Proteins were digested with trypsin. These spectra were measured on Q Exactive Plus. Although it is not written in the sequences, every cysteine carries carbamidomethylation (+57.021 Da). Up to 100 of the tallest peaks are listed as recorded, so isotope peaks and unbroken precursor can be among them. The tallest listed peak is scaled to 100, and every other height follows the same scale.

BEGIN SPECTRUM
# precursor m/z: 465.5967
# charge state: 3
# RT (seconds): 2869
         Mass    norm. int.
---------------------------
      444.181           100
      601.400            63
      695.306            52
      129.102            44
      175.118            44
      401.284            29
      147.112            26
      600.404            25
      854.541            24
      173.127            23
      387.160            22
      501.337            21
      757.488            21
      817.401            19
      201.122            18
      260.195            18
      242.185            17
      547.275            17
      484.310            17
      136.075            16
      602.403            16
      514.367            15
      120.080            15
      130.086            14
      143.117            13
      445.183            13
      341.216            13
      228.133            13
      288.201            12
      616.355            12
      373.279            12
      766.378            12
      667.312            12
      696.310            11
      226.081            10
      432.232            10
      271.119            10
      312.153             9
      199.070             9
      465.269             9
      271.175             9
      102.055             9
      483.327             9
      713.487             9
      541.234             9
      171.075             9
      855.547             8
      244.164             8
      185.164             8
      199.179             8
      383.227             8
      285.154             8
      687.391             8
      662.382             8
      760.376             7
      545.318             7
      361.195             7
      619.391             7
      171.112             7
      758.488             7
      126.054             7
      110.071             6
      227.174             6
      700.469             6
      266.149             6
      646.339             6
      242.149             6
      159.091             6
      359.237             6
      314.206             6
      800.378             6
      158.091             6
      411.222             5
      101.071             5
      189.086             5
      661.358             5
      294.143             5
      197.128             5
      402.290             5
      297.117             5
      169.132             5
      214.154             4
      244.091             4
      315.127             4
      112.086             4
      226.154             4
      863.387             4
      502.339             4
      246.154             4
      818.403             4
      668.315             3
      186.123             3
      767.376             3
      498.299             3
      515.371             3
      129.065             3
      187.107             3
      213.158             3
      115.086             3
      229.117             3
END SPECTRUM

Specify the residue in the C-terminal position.
Arginine, R.

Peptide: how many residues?
A total of 13 residues.

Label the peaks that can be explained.
112.09 (imm R-NH3), 158.09 (y1-NH3), 175.12 (y1), 271.12 (b5(2+)), 271.18 (y2-NH3), 288.20 (y2), 314.21 (int(SLL)), 387.16 (b3), 401.28 (y3), 402.29 (y3 13C), 444.18 (b4), 445.18 (b4 13C), 514.37 (y4), 515.37 (y4 13C), 541.23 (b5), 601.40 (y5), 602.40 (y5 13C), 667.31 (a7), 668.32 (a7 13C), 695.31 (b7), 696.31 (b7 13C), 700.47 (y6), 757.49 (y7), 758.49 (y7 13C), 854.54 (y8), 855.55 (y8 13C), 863.39 (b9-H2O)

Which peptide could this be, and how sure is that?
RDDGPPGVSLLIR (99%)

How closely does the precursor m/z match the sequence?
Referenced to the computed m/z of 465.5965, the error is +0.4 ppm.

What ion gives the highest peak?
Peak at m/z 444.181, assigned b4: the first 4 residues (RDDG), charge 1+.